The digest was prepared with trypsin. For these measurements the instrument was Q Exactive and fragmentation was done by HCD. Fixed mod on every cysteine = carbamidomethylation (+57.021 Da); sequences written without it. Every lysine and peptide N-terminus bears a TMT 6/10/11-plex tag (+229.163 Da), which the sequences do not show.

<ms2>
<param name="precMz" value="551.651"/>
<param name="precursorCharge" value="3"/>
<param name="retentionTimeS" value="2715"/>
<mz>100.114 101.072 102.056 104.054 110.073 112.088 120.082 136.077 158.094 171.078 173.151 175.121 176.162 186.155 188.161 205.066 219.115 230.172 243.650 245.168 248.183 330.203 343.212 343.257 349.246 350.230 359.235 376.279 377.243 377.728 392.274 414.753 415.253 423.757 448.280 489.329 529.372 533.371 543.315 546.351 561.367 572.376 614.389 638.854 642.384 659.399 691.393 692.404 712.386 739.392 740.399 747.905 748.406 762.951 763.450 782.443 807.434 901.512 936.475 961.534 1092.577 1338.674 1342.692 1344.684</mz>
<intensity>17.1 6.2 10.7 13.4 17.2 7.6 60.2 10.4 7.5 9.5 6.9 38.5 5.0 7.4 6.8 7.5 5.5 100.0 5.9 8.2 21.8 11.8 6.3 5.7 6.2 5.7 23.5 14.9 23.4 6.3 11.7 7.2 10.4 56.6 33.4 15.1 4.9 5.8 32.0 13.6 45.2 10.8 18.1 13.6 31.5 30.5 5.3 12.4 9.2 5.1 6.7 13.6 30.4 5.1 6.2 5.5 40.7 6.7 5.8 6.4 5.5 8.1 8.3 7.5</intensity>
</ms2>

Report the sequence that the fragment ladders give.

Precursor m/z 551.651 at 3+ works out to 1651.931 Da neutral mass.

The y series is read from the C-terminus and starts from water plus a proton (19.018):
y1 175.121: +156.103 = R
y(n) 961.534: +786.413 = a gap, not read here
y(n) 1092.577: +131.043 = M
Intact peptide (MH+) less the final y ion: 560.36 = a gap, not read here

We read the b series from the N-terminus, starting from a proton (1.007):
b1 377.243: +376.236 = F with the terminal +229.16
b2 448.280: +71.037 = A
b3 561.367: +113.087 = L/I
b4 692.404: +131.037 = M
b5 807.434: +115.030 = D
b6 936.475: +129.041 = E

From b 936.475, y 175.121 and the neutral mass: 542.35 = a gap, not read here

Partial sequence: FALMDE[542.35]R. Any L could be I.

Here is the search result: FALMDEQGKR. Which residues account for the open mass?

542.35 = QGK(+229.16) (calculated 542.338)
Whole peptide: calculated 1651.912 Da, measured 1651.931.

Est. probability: 99%
Peak identities:
- intact tag, 230.172
- imm F, 120.082
- y5++, 423.757
- b3, 561.367
- b5, 807.434
- y1, 175.121
- b2, 448.280
- y4++, 359.235
- b1, 377.243
- y9++, 638.854
- imm M, 104.054
- b4, 692.404
- y3-NH3, 572.376
- imm E, 102.056
- imm R-NH3, 112.088
- y1-NH3, 158.094
- y5-H2O++, 414.753
- y6, 961.534
- imm Q, 101.072
- a1, 349.246
- a3, 533.371
- b6, 936.475
- y7, 1092.577